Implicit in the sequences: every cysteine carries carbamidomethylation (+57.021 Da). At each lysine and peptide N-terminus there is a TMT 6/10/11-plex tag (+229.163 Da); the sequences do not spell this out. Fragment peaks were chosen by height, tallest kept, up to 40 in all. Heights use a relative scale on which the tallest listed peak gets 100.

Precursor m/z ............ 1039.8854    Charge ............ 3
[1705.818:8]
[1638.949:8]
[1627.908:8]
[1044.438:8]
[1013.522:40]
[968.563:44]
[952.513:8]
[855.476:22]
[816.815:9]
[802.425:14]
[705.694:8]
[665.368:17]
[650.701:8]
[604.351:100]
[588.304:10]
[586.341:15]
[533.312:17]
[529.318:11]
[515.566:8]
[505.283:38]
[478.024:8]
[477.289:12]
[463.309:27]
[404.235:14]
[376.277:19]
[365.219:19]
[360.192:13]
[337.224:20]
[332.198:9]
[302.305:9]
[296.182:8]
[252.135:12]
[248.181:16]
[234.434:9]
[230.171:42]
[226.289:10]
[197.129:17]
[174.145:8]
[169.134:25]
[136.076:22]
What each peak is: 136.076 immonium Y | 169.134 int. VP-CO | 197.129 int. VP | 230.171 intact tag | 252.135 int. PPG | 360.192 int. PVY | 365.219 int. PPGL | 376.277 y1 | 404.235 b2 | 463.309 y2 | 477.289 a3 | 505.283 b3 | 586.341 b4-H2O | 588.304 int. PVYLD | 604.351 b4 | 665.368 y4 | 802.425 y5 | 855.476 b7 | 968.563 b8 | 1013.522 y7
Candidate sequences:
  SSTVPPGLPVYLDLCYIPNHSN[Deamidated]SK (prob. 85%)
  another sequence or form (prob. 15%)
Mods: deamidation on N22
Backbone bonds with an ion: 10 of 23
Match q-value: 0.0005
Taxon: Mus musculus
Measured neutral mass: 3116.634 Da

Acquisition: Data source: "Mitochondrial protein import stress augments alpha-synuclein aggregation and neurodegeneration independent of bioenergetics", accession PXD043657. Species: Mus musculus. Sample details: material: spinal cord, Triton X-100 insoluble fraction; extract: 0.5% Triton X-100 insoluble fraction. Enzyme used for proteolysis: trypsin. Spectra were acquired on Orbitrap Fusion Lumos.